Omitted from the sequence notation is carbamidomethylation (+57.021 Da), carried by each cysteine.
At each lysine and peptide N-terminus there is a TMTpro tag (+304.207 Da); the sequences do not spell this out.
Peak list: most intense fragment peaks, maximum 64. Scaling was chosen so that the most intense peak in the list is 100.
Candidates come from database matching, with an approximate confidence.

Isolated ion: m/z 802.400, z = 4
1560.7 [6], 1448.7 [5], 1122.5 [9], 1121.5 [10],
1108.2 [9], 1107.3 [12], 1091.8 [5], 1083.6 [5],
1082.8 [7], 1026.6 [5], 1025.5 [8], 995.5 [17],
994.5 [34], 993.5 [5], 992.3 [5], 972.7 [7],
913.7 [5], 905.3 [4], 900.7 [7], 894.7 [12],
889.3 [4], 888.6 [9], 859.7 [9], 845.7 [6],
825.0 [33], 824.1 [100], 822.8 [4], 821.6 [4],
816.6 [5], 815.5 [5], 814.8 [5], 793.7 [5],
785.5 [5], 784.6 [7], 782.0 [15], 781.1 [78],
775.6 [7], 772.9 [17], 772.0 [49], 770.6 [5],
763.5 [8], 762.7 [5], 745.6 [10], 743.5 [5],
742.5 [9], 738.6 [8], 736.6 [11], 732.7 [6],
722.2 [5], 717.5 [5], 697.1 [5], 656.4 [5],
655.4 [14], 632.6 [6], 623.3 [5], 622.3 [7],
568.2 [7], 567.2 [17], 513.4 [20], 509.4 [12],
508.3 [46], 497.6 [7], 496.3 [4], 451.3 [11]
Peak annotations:
y(1) +K: 451.3
y(2) +G: 508.3
y(3) +F: 655.4
y(4) +S: 742.5
y(7) +PDA: 1025.5
y(7)++: 513.4
y(13)++: 775.6
y(14)++ +P: 824.1
y(15)++ +A: 859.7
y(17)++ +PE: 972.7
y(20)++ +PDG: 1107.3
b(8): 994.5
b(13)++: 745.6
b(14) +A: 1560.7
b(14)++: 781.1
b(14)-H2O++: 772.0
y(2) isotope: 509.4
y(3) isotope: 656.4
y(4) isotope: 743.5
b(8) isotope: 995.5
y(7) isotope: 1026.6
Match: SAASNTGTPDGPEAPPGPDASPDASFGK
Assignment confidence: 0.90
Molecular formula: C125[13C]14H214N32[15N]4O50
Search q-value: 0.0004
Protein match: Membrane-associated phosphatidylinositol transfer protein 1 (PITPNM1, O00562)
Protein's organism: Homo sapiens
Measured neutral mass: 3205.571 Da

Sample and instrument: organism=Homo sapiens. Experimental condition: material: retina (macular punch inferior to fovea); mixed in multiplex: post-mortem interval 12 h and 18 h, 7 donors; fraction: high pH fraction 20% acetonitrile. The proteins underwent trypsin digestion. The spectra come from Orbitrap Eclipse, and fragmentation was by CID. Fragment masses are of low resolution, good to about 0.5 m/z.